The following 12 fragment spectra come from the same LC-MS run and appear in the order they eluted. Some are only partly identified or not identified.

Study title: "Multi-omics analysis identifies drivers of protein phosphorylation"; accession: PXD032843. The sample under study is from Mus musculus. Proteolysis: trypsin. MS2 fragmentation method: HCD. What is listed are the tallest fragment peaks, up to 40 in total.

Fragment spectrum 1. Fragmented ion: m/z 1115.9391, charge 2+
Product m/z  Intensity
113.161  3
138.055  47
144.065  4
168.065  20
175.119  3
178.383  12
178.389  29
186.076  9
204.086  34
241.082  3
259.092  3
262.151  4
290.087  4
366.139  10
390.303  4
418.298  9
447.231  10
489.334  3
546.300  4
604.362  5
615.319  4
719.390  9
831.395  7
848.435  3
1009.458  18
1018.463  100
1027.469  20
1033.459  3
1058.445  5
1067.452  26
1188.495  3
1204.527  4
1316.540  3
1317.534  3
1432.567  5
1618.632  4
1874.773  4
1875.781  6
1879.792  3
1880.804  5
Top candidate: [+304.2071]-LADDEGDS[+79.9663]DSES[+79.9663]VGQSR
Probability correct: 85%
Close rivals: [+304.2071]-LADDEGDS[+79.9663]DS[+79.9663]ESVGQSR (confidence 10%)
Annotated peaks (top candidate): y1+ at 175.12 | y2+ at 262.15 | y4+ at 447.23 | y5+ at 546.30 | b1+ at 418.30 | b2+ at 489.33 | b3+ at 604.36 | b4+ at 719.39 | b5+ at 848.44 | y6-H3PO4+ at 615.32 | y8-H3PO4+ at 831.40 | b9-H3PO4+ at 1204.53 | a1+ at 390.30

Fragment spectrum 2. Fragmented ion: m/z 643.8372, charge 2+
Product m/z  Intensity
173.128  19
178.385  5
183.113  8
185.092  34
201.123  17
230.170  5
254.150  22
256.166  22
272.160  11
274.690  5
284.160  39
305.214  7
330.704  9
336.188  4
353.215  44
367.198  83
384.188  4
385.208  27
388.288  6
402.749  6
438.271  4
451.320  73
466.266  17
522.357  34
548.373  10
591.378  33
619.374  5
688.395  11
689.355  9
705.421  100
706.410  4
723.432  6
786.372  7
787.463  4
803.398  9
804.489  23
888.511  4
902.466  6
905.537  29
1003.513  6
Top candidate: [+42.0106]-AAVTVNS[+79.9663]AK[+304.2071]
Probability correct: 99%
Annotated peaks: y1+ at 451.32 | y2+ at 522.36 | y3+ at 689.36 | y4+ at 803.40 | y5+ at 902.47 | y6+ at 1003.51 | b2+ at 185.09 | b3+ at 284.16 | b4+ at 385.21 | y3-H3PO4+ at 591.38 | y4-H3PO4+ at 705.42 | y4-NH3+ at 786.37 | y4-H3PO4++ at 353.22 | y5-H3PO4+ at 804.49 | y5-H3PO4++ at 402.75 | y6-H3PO4+ at 905.54 | b4-H2O+ at 367.20 | b5-H2O+ at 466.27 | a3+ at 256.17 | internal VT-CO at 173.13 | internal VT-H2O at 183.11 | internal VT at 201.12 | internal AVT-H2O at 254.15 | internal AVT at 272.16 | cleaved tag at 305.21

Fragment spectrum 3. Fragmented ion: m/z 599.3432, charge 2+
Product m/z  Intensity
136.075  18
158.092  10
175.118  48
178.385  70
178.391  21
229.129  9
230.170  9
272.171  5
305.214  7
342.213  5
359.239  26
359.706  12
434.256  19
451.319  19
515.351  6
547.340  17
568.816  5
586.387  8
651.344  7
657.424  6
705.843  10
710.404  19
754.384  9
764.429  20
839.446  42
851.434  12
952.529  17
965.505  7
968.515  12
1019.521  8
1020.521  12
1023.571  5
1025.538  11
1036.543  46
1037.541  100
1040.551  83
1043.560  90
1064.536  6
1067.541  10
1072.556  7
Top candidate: [+304.2071]-EIYELAR
Probability correct: 95%
Annotated peaks: y1+ at 175.12 | y3+ at 359.24 | y5+ at 651.34 | y6+ at 764.43 | b1+ at 434.26 | b2+ at 547.34 | b3+ at 710.40 | b4+ at 839.45 | b5+ at 952.53 | b6+ at 1023.57 | y1-NH3+ at 158.09 | y2-NH3+ at 229.13 | y3-NH3+ at 342.21 | imm(Y) at 136.08 | cleaved tag at 305.21

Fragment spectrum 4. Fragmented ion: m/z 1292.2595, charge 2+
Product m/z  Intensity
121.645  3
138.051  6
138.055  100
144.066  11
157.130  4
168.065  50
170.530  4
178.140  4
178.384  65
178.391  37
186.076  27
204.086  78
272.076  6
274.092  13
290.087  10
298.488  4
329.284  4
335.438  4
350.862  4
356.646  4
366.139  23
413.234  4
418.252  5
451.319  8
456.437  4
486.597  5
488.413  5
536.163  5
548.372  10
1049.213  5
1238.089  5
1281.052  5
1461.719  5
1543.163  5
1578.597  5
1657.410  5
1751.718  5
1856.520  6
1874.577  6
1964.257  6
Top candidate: no peptide assigned

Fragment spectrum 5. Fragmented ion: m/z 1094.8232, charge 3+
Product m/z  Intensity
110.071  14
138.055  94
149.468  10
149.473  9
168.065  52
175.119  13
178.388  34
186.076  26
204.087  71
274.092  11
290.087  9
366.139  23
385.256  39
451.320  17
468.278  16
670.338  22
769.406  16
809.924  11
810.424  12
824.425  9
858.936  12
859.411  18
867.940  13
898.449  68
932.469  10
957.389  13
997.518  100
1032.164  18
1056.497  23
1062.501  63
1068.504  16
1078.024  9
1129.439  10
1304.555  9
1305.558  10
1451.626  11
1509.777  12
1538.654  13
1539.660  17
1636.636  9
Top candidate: [+304.2071]-YSDVEVPASVTGHSFASDGDSGTC[+57.0215]S[+79.9663]PLR
Probability correct: 75%
Close rivals: [+304.2071]-YSDVEVPASVTGHSFASDGDS[+79.9663]GTC[+57.0215]SPLR (confidence 10%); [+304.2071]-YSDVEVPASVTGHSFASDGDSGT[+79.9663]C[+57.0215]SPLR (confidence 5%)
Annotated peaks (top candidate): y1+ at 175.12 | y3+ at 385.26 | y8+ at 957.39 | y10+ at 1129.44 | y15+ at 1636.64 | b1+ at 468.28 | b3+ at 670.34 | b4+ at 769.41 | b5+ at 898.45 | b6+ at 997.52 | b12+ at 1509.78 | y8-H3PO4+ at 859.41 | y13-H3PO4+ at 1304.56 | y14-H3PO4+ at 1451.63 | y15-H3PO4+ at 1538.65 | imm(H) at 110.07 | y13-H3PO4+ isotope at 1305.56 | y15-H3PO4+ isotope at 1539.66

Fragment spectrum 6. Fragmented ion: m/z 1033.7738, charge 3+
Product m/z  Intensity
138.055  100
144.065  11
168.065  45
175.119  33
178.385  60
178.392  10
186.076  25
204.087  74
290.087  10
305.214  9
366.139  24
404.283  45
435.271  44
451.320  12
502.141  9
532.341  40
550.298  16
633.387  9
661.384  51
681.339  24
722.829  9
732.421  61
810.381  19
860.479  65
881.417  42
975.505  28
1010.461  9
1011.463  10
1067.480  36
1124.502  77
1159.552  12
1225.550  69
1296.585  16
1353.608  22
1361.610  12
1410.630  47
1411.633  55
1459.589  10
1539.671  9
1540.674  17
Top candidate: [+304.2071]-VQEAQDS[+79.9663]DSDTEGGATGGEAEMDFLR
Probability correct: 70%
Close rivals: [+304.2071]-VQEAQDSDS[+79.9663]DTEGGATGGEAEMDFLR (confidence 25%)
Annotated peaks (top candidate): y1+ at 175.12 | y3+ at 435.27 | y4+ at 550.30 | y5+ at 681.34 | y6+ at 810.38 | y7+ at 881.42 | y8+ at 1010.46 | y9+ at 1067.48 | y10+ at 1124.50 | y11+ at 1225.55 | y12+ at 1296.59 | y13+ at 1353.61 | y14+ at 1410.63 | y15+ at 1539.67 | b1+ at 404.28 | b2+ at 532.34 | b3+ at 661.38 | b4+ at 732.42 | b5+ at 860.48 | b6+ at 975.51 | b10+ at 1459.59 | b8-H3PO4+ at 1159.55 | b10-H3PO4+ at 1361.61 | a3+ at 633.39 | cleaved tag at 305.21 | y8+ isotope at 1011.46 | y14+ isotope at 1411.63 | y15+ isotope at 1540.67

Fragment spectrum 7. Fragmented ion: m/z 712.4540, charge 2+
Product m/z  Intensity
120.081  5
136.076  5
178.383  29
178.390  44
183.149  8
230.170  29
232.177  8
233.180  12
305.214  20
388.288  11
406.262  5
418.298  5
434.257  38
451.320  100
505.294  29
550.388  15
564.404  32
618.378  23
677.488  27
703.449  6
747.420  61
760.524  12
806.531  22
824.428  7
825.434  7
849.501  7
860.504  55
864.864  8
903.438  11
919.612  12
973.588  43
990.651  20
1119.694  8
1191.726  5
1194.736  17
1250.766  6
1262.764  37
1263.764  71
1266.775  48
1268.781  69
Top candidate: [+304.2071]-EALELLK[+304.2071]
Probability correct: 85%
Annotated peaks: y1+ at 451.32 | y2+ at 564.40 | y3+ at 677.49 | y4+ at 806.53 | y5+ at 919.61 | y6+ at 990.65 | b1+ at 434.26 | b2+ at 505.29 | b3+ at 618.38 | b4+ at 747.42 | b5+ at 860.50 | b6+ at 973.59 | a1+ at 406.26 | precursor-H2O++ at 703.45 | cleaved tag at 305.21

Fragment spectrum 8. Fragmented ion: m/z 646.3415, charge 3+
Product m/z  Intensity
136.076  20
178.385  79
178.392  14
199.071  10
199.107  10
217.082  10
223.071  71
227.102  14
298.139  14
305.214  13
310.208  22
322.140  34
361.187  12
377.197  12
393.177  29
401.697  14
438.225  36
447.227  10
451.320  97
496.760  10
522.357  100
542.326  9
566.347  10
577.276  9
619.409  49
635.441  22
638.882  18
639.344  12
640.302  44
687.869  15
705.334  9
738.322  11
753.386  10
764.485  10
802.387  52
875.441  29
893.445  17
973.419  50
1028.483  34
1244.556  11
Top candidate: [+304.2071]-ADS[+79.9663]SLDLSELAK[+304.2071]
Probability correct: 45%
Close rivals: [+304.2071]-ADSS[+79.9663]LDLSELAK[+304.2071] (confidence 40%)
Annotated peaks (top candidate): y1+ at 451.32 | y2+ at 522.36 | y3+ at 635.44 | y4+ at 764.49 | b6+ at 973.42 | b6-H3PO4+ at 875.44 | cleaved tag at 305.21

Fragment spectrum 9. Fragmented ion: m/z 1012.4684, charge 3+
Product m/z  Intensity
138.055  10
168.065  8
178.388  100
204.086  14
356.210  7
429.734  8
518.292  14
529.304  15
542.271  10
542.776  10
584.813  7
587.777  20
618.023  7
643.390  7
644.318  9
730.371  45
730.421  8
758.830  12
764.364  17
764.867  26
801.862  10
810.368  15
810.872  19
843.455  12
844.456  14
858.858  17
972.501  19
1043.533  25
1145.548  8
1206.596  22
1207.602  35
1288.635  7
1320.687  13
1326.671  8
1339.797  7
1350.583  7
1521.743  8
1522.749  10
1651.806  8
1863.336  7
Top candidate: [+304.2071]-SHLS[+79.9663]ESC[+57.0215]SIESDIYAEIPDETLR
Probability correct: 40%
Close rivals: [+304.2071]-SHLSESC[+57.0215]S[+79.9663]IESDIYAEIPDETLR (confidence 35%); [+304.2071]-SHLSES[+79.9663]C[+57.0215]SIESDIYAEIPDETLR (confidence 20%)
Annotated peaks (top candidate): y4+ at 518.29 | y6+ at 730.37 | y7+ at 843.46 | y8+ at 972.50 | y9+ at 1043.53 | y10+ at 1206.60 | y13+ at 1521.74 | b2+ at 529.30 | b12++ at 858.86 | b4-H3PO4++ at 356.21 | b8-H3PO4++ at 587.78 | b9-H3PO4++ at 644.32 | y13+ isotope at 1522.75

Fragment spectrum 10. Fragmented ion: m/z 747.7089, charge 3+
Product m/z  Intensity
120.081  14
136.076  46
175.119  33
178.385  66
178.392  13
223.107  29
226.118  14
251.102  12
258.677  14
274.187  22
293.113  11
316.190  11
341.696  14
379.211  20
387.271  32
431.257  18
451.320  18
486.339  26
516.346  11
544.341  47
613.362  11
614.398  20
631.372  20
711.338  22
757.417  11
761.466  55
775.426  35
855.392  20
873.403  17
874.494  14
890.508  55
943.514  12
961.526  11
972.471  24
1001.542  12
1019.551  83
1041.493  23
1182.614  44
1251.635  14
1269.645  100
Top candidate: [+304.2071]-GS[+79.9663]ISSGVSYEEFQVLVR
Probability correct: 99%
Annotated peaks: y1+ at 175.12 | y2+ at 274.19 | y3+ at 387.27 | y4+ at 486.34 | y5+ at 614.40 | y6+ at 761.47 | y7+ at 890.51 | y8+ at 1019.55 | y9+ at 1182.61 | y10+ at 1269.65 | b6+ at 873.40 | b7+ at 972.47 | y8-H2O+ at 1001.54 | y10-H2O+ at 1251.64 | b2-H3PO4+ at 431.26 | b3-H3PO4+ at 544.34 | b4-H3PO4+ at 631.37 | b4-H2O+ at 711.34 | b6-H3PO4+ at 775.43 | b6-H2O+ at 855.39 | b7-H3PO4+ at 874.49 | b8-H3PO4+ at 961.53 | b8-H2O+ at 1041.49 | internal SY-CO at 223.11 | internal SY at 251.10 | internal YE at 293.11 | imm(F) at 120.08 | imm(Y) at 136.08

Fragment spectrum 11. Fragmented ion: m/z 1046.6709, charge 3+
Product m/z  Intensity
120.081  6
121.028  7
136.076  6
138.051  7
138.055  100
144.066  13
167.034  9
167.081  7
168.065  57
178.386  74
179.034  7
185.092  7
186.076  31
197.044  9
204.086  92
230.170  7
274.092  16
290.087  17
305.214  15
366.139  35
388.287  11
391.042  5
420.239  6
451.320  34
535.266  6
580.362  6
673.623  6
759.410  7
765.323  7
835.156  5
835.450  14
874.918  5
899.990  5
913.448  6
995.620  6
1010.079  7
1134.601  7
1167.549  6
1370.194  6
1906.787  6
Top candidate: not identified

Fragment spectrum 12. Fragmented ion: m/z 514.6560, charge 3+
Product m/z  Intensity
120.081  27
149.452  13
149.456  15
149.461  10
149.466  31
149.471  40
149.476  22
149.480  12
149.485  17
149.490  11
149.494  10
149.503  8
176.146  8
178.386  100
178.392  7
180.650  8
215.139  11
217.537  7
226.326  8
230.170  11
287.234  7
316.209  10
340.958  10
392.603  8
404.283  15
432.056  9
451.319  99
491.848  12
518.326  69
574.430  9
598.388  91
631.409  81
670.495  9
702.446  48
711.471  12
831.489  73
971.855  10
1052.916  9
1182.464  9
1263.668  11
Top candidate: [+304.2071]-VNLAELFK[+304.2071]
Probability correct: 99%
Annotated peaks: y1+ at 451.32 | y2+ at 598.39 | y3+ at 711.47 | b1+ at 404.28 | b2+ at 518.33 | b3+ at 631.41 | b4+ at 702.45 | b5+ at 831.49 | imm(F) at 120.08